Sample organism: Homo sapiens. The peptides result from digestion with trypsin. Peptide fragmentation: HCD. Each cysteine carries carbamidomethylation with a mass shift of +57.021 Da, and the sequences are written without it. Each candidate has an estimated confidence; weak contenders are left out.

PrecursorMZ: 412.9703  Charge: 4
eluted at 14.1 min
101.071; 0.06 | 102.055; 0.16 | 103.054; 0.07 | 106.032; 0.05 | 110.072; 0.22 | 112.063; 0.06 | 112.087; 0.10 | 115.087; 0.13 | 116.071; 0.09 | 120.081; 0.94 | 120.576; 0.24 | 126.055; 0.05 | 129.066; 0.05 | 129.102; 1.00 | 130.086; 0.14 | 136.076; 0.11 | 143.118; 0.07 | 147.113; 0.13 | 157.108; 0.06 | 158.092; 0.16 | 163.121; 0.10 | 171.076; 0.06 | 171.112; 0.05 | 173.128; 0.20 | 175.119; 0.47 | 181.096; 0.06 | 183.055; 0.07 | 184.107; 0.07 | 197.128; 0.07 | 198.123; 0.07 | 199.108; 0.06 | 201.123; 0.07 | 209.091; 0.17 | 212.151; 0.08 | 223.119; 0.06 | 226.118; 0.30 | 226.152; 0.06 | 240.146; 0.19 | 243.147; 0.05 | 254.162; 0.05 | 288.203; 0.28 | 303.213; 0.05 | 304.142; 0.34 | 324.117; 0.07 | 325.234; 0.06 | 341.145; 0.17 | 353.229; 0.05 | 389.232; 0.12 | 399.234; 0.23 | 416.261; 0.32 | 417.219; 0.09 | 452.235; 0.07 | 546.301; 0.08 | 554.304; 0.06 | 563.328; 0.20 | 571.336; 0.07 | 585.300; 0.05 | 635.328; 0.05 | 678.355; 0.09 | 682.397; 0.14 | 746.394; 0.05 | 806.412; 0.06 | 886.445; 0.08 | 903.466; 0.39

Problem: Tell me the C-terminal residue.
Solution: R, that is, arginine.

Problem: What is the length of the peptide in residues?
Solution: The peptide has 13 residues.

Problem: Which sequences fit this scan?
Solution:
#1 RM[Oxidation]LSNKPQDFQIR: 99%

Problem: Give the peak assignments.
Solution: 101.071 [immonium Q], 112.087 [immonium R-NH3], 120.081 [immonium F], 157.108 [y1-H2O], 158.092 [y1-NH3], 173.128 [internal LS-CO], 175.119 [y1], 198.123 [internal PQ-CO], 201.123 [internal LS], 226.118 [internal PQ], 226.152 [internal KP], 240.146 [b2-CH4SO], 243.147 [internal NK], 288.203 [y2], 304.142 [b2], 341.145 [internal PQD], 353.229 [b3-CH4SO], 389.232 [a3], 399.234 [y3-NH3], 416.261 [y3], 452.235 [y7 2+], 546.301 [y4-NH3], 554.304 [b5-CH4SO], 563.328 [y4], 678.355 [y5], 682.397 [b6-CH4SO], 746.394 [b6], 806.412 [y6], 886.445 [y7-NH3], 903.466 [y7]

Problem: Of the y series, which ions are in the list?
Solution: y1, y2, y3, y4, y5, y6 and y7.